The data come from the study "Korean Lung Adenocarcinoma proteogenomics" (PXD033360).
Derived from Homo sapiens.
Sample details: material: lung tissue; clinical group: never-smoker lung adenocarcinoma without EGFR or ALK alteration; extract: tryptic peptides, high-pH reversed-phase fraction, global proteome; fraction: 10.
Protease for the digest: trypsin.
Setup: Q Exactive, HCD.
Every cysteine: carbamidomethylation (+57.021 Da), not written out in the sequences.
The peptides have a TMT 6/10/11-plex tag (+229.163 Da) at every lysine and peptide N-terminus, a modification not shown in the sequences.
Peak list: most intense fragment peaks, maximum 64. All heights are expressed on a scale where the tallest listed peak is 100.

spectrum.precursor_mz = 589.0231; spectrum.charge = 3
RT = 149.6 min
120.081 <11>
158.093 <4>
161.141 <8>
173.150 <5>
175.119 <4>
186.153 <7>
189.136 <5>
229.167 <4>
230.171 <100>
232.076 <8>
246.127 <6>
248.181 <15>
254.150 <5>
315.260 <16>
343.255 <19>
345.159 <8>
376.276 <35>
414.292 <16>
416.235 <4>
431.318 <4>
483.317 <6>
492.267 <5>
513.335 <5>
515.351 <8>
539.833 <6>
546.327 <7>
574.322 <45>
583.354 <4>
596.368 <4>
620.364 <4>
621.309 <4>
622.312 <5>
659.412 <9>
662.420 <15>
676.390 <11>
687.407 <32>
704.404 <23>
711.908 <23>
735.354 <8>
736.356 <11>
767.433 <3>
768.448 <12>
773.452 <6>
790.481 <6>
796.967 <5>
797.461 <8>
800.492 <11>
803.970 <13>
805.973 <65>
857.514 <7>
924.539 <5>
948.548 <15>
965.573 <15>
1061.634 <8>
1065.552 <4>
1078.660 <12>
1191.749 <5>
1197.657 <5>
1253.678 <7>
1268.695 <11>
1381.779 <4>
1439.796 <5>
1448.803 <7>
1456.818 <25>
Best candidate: LACIIGTQFRK - high
Mods: only the fixed ones; Calculated mass: 1764.0486 Da; Error: -0.6 ppm; Backbone bonds with an ion: 7 of 10; Protein's organism: Homo sapiens; Neutral mass: 1764.047 Da
Assigned peaks: 120.081 = Imm-F; 230.171 = intact tag; 232.076 = internal AC; 315.260 = a1; 343.255 = b1; 345.159 = internal ACI; 376.276 = y1; 414.292 = b2; 515.351 = y2-NH3; 539.833 = y7++; 546.327 = a3; 574.322 = b3; 583.354 = precursor-NH3+++; 659.412 = a4; 662.420 = y3-NH3; 676.390 = y9++; 687.407 = b4; 711.908 = y10++; 790.481 = y4-NH3; 800.492 = b5; 857.514 = b6; 948.548 = y6-NH3; 965.573 = y6; 1061.634 = y7-NH3; 1078.660 = y7; 1191.749 = y8